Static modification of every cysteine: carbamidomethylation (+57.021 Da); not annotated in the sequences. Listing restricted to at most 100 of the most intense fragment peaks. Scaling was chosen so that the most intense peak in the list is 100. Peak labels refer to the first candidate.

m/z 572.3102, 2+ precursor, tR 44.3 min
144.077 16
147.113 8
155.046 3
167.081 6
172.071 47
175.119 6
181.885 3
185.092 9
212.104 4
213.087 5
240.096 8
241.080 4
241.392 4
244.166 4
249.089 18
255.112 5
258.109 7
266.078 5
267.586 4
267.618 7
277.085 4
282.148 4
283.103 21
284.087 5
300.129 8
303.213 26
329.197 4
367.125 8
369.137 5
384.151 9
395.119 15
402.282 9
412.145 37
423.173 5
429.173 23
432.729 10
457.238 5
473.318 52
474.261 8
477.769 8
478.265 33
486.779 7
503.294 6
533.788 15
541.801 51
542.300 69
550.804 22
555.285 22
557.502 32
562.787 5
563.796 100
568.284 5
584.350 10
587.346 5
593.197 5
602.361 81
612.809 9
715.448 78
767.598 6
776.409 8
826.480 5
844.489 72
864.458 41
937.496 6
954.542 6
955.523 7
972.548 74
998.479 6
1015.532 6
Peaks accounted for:
ion	m/z
y1+	147.11
y2+	303.21
y3+	402.28
y4+	473.32
y5+	602.36
y6+	715.45
y7+	844.49
y8+	972.55
y8++	486.78
b1+	172.07
b2+	300.13
b3+	429.17
y5-H2O+	584.35
y7-H2O+	826.48
y8-H2O+	954.54
y8-NH3+	955.52
y8-H2O++	477.77
y8-NH3++	478.27
b2-NH3+	283.10
b3-NH3+	412.15
a1+	144.08
precursor-NH3++	563.80
int. QE-H2O	240.10
int. QE	258.11
Candidate sequences:
* [Carbamyl]-QQELEAVRK | 99%
PTMs: carbamylation on the N-terminus | Calculated mass: 1142.6044 Da | Organism: Homo sapiens

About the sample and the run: This one is from Homo sapiens. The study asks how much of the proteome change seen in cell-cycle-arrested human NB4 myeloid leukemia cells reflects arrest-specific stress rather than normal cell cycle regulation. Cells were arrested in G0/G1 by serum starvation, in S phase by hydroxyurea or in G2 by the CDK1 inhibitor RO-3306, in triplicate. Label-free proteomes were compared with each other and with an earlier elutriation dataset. enzyme=trypsin. MS/MS fragmentation: HCD.